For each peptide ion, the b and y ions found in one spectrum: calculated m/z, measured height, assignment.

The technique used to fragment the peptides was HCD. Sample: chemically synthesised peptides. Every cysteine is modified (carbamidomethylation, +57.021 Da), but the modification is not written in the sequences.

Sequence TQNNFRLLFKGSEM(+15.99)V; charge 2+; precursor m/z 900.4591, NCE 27
(230.114 m/z, 422) = b2
(265.122 m/z, 565) = y2
(538.218 m/z, 314) = y5
(660.365 m/z, 306) = b11++
(666.313 m/z, 456) = y6
(768.402 m/z, 546) = b13++
(785.906 m/z, 237) = y13++
(813.381 m/z, 380) = y7
(841.920 m/z, 282) = b14++
(874.453 m/z, 296) = b7
(987.537 m/z, 611) = b8
(1134.605 m/z, 739) = b9
(1262.700 m/z, 999) = b10

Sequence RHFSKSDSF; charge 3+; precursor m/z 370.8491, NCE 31
(147.587 m/z, 301) = b2++
(166.086 m/z, 999) = y1
(253.118 m/z, 103) = y2
(294.167 m/z, 909) = b2
(372.201 m/z, 146) = b6++
(441.236 m/z, 250) = b3
(473.230 m/z, 91) = b8++
(528.268 m/z, 521) = b4
(656.363 m/z, 227) = b5
(670.304 m/z, 115) = y6
(743.395 m/z, 146) = b6

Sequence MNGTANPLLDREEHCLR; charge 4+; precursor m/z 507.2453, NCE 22
(246.091 m/z, 227) = b2
(333.831 m/z, 26) = y7+++
(357.671 m/z, 38) = y5++
(479.914 m/z, 465) = y11+++
(500.243 m/z, 72) = y7++
(517.928 m/z, 144) = y12+++
(541.607 m/z, 274) = y13+++
(557.757 m/z, 86) = y8++
(575.290 m/z, 109) = y14+++
(589.240 m/z, 85) = b6
(594.297 m/z, 999) = y15+++
(614.299 m/z, 821) = y9++
(632.311 m/z, 673) = y16+++
(656.819 m/z, 80) = b12++
(670.841 m/z, 103) = y10++
(719.367 m/z, 758) = y11++
(776.388 m/z, 276) = y12++
(811.907 m/z, 349) = y13++
(862.431 m/z, 90) = y14++

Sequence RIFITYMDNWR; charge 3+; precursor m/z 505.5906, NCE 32
(175.119 m/z, 183) = y1
(238.124 m/z, 9) = y3++
(270.192 m/z, 59) = b2
(316.200 m/z, 48) = b5++
(361.158 m/z, 30) = y5++
(361.198 m/z, 83) = y2
(417.261 m/z, 456) = b3
(442.690 m/z, 25) = y6++
(475.241 m/z, 508) = y3
(530.345 m/z, 538) = b4
(590.268 m/z, 999) = y4
(631.393 m/z, 565) = b5
(721.309 m/z, 916) = y5
(794.456 m/z, 400) = b6
(884.372 m/z, 401) = y6
(985.420 m/z, 96) = y7

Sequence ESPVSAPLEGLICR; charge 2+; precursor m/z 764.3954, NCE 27
(175.119 m/z, 15) = y1
(217.082 m/z, 23) = b2
(314.135 m/z, 30) = b3
(335.150 m/z, 38) = y2
(413.203 m/z, 53) = b4
(448.234 m/z, 38) = y3
(479.263 m/z, 82) = y8++
(500.235 m/z, 33) = b5
(514.781 m/z, 25) = y9++
(558.298 m/z, 5) = y10++
(561.318 m/z, 9) = y4
(571.272 m/z, 97) = b6
(607.832 m/z, 5) = y11++
(618.339 m/z, 111) = y5
(656.358 m/z, 517) = y12++
(668.325 m/z, 4) = b7
(699.874 m/z, 20) = y13++
(747.382 m/z, 53) = y6
(781.409 m/z, 5) = b8
(860.466 m/z, 26) = y7
(910.452 m/z, 6) = b9
(957.519 m/z, 999) = y8
(1028.556 m/z, 171) = y9
(1080.557 m/z, 3) = b11
(1115.588 m/z, 339) = y10
(1193.641 m/z, 2) = b12
(1214.656 m/z, 35) = y11
(1311.709 m/z, 28) = y12

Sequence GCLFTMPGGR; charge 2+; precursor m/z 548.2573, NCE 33
(175.119 m/z, 153) = y1
(218.059 m/z, 999) = b2
(232.140 m/z, 22) = y2
(289.162 m/z, 32) = y3
(331.143 m/z, 292) = b3
(386.215 m/z, 742) = y4
(517.255 m/z, 340) = y5
(618.303 m/z, 907) = y6
(765.371 m/z, 938) = y7
(878.455 m/z, 453) = y8

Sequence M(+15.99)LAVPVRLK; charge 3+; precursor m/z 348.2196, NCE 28
(147.113 m/z, 171) = y1
(260.197 m/z, 59) = y2
(261.127 m/z, 78) = b2
(306.713 m/z, 980) = y5++
(332.164 m/z, 52) = b3
(356.247 m/z, 60) = y6++
(416.298 m/z, 145) = y3
(431.232 m/z, 27) = b4
(515.366 m/z, 201) = y4
(612.419 m/z, 999) = y5
(711.488 m/z, 55) = y6

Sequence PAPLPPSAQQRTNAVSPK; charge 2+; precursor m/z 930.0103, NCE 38
(147.113 m/z, 42) = y1
(169.097 m/z, 592) = b2
(244.166 m/z, 453) = y2
(266.150 m/z, 486) = b3
(331.198 m/z, 257) = y3
(379.234 m/z, 136) = b4
(692.371 m/z, 248) = y13++
(740.897 m/z, 999) = y14++
(1199.649 m/z, 50) = y11
(1286.681 m/z, 49) = y12
(1383.734 m/z, 338) = y13
(1480.787 m/z, 644) = y14
(1528.823 m/z, 48) = b15

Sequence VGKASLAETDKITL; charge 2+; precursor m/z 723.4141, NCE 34
(132.102 m/z, 140) = y1
(157.097 m/z, 66) = b2
(233.150 m/z, 739) = y2
(285.192 m/z, 327) = b3
(346.234 m/z, 41) = y3
(356.229 m/z, 999) = b4
(410.227 m/z, 97) = y7++
(443.261 m/z, 275) = b5
(474.329 m/z, 163) = y4
(486.753 m/z, 33) = b10++
(550.801 m/z, 107) = b11++
(556.345 m/z, 430) = b6
(589.356 m/z, 86) = y5
(607.343 m/z, 251) = b12++
(627.382 m/z, 321) = b7
(645.369 m/z, 104) = y12++
(657.867 m/z, 124) = b13++
(673.880 m/z, 69) = y13++
(756.425 m/z, 371) = b8
(819.446 m/z, 116) = y7
(857.473 m/z, 166) = b9
(890.483 m/z, 250) = y8
(972.500 m/z, 508) = b10
(1003.567 m/z, 84) = y9
(1090.599 m/z, 128) = y10
(1100.595 m/z, 362) = b11
(1161.636 m/z, 141) = y11
(1213.679 m/z, 136) = b12

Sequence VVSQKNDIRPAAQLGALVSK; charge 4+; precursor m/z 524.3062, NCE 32
(147.113 m/z, 210) = y1
(199.144 m/z, 374) = b2
(223.652 m/z, 34) = y4++
(234.145 m/z, 521) = y2
(286.176 m/z, 29) = b3
(333.213 m/z, 330) = y3
(344.224 m/z, 37) = y7++
(386.203 m/z, 25) = b7++
(427.242 m/z, 43) = b12+++
(446.297 m/z, 246) = y4
(517.334 m/z, 198) = y5
(520.796 m/z, 44) = b9++
(550.309 m/z, 80) = b16+++
(560.997 m/z, 105) = y16+++
(569.322 m/z, 50) = b10++
(574.356 m/z, 999) = y6
(604.841 m/z, 94) = b11++
(632.694 m/z, 947) = y18+++
(640.359 m/z, 759) = b12++
(662.409 m/z, 336) = y13++
(665.716 m/z, 368) = y19+++
(687.440 m/z, 275) = y7
(704.389 m/z, 819) = b13++
(719.922 m/z, 54) = y14++
(771.400 m/z, 116) = b7
(776.944 m/z, 209) = y15++
(789.442 m/z, 62) = b15++
(824.960 m/z, 46) = b16++
(840.991 m/z, 153) = y16++

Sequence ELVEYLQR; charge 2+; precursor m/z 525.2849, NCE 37
(175.119 m/z, 344) = y1
(243.134 m/z, 367) = b2
(290.166 m/z, 8) = y4++
(303.178 m/z, 214) = y2
(342.202 m/z, 31) = b3
(416.262 m/z, 353) = y3
(471.245 m/z, 5) = b4
(579.325 m/z, 938) = y4
(708.367 m/z, 999) = y5
(807.436 m/z, 690) = y6
(920.520 m/z, 24) = y7

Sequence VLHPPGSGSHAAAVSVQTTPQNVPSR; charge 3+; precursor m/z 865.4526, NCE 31
(175.119 m/z, 110) = y1
(359.204 m/z, 432) = y3
(399.217 m/z, 84) = y7++
(449.741 m/z, 60) = y8++
(458.272 m/z, 67) = y4
(485.249 m/z, 331) = b10++
(520.767 m/z, 447) = b11++
(556.286 m/z, 765) = b12++
(572.315 m/z, 77) = y5
(591.804 m/z, 999) = b13++
(641.339 m/z, 306) = b14++
(684.855 m/z, 265) = b15++
(797.426 m/z, 835) = y7
(798.418 m/z, 357) = b17++
(898.474 m/z, 313) = y8
(969.490 m/z, 79) = b10
(999.522 m/z, 466) = y9
(1127.580 m/z, 446) = y10
(1182.601 m/z, 92) = b13
(1226.649 m/z, 182) = y11
(1281.670 m/z, 92) = b14
(1313.681 m/z, 480) = y12
(1412.749 m/z, 155) = y13

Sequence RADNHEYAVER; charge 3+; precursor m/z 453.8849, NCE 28
(175.119 m/z, 153) = y1
(228.146 m/z, 5) = b2
(237.637 m/z, 4) = y4++
(297.641 m/z, 677) = b5++
(304.162 m/z, 81) = y2
(319.169 m/z, 22) = y5++
(343.172 m/z, 284) = b3
(362.162 m/z, 999) = b6++
(403.230 m/z, 165) = y3
(443.694 m/z, 236) = b7++
(452.220 m/z, 123) = y7++
(457.215 m/z, 496) = b4
(474.267 m/z, 504) = y4
(479.212 m/z, 193) = b8++
(509.241 m/z, 164) = y8++
(528.747 m/z, 30) = b9++
(566.755 m/z, 12) = y9++
(593.268 m/z, 38) = b10++
(594.274 m/z, 251) = b5
(602.273 m/z, 21) = y10++
(637.330 m/z, 945) = y5
(723.317 m/z, 40) = b6
(766.373 m/z, 382) = y6

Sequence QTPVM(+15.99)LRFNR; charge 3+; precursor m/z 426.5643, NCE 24
(175.119 m/z, 14) = y1
(230.114 m/z, 46) = b2
(296.669 m/z, 5) = y4++
(353.211 m/z, 27) = y5++
(426.729 m/z, 111) = y6++
(436.230 m/z, 4) = y3
(476.263 m/z, 105) = y7++
(524.790 m/z, 999) = y8++
(552.287 m/z, 5) = b9++
(573.270 m/z, 9) = b5
(575.313 m/z, 47) = y9++